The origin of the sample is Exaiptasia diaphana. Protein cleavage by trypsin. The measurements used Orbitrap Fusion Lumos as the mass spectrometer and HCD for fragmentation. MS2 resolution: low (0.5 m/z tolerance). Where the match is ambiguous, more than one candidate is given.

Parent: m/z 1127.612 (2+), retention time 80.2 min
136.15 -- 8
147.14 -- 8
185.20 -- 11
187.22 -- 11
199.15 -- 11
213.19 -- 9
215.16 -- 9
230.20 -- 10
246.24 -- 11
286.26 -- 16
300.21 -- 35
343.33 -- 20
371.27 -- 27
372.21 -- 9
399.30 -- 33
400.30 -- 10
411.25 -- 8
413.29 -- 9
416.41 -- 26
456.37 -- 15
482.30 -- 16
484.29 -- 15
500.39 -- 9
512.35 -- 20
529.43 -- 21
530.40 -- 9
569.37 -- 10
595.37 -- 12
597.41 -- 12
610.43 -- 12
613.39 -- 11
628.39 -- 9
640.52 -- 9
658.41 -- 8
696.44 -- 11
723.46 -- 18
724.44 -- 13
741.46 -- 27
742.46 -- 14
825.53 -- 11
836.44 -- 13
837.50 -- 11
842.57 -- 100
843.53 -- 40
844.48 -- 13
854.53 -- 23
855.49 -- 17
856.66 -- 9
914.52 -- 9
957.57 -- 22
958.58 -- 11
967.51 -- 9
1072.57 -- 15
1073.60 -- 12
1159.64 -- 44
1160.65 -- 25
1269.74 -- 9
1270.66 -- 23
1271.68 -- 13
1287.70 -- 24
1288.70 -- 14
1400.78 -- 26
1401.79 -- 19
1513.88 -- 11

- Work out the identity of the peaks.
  {"y1 +K": 147.14, "y2 +V": 246.24, "y4 +GI": 416.41, "y5 +L": 529.43, "y6 +E": 658.41, "y8 +PS": 842.57, "y9 +D": 957.57, "y10 +D": 1072.57, "y11 +S": 1159.64, "y12 +Q": 1287.70, "y13 +L": 1400.78, "y14 +L": 1513.88, "b2 +IA": 185.20, "b3 +D": 300.21, "b4 +V": 399.30, "b5 +L": 512.35, "b6 +T": 613.39, "b7 +Q": 741.46, "b8 +L": 854.53, "b9 +L": 967.51, "y8-NH3": 825.53, "y12-NH3": 1270.66, "b6-H2O": 595.37, "b7-H2O": 723.46, "b8-H2O": 836.44, "a4": 371.27, "a5": 484.29, "a12 or y12-H2O": 1269.74, "b4+i": 400.30, "y5+i": 530.40, "b7+i": 742.46, "y8+i": 843.53, "y9+i": 958.58, "y10+i": 1073.60, "y11+i": 1160.65, "y12-NH3+i": 1271.68, "y12+i": 1288.70, "y13+i": 1401.79}

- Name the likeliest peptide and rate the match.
  IADVLTQLLQSDDPSELGIVK - 0.99

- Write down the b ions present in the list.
  b2, b3, b4, b5, b6, b7, b8 and b9.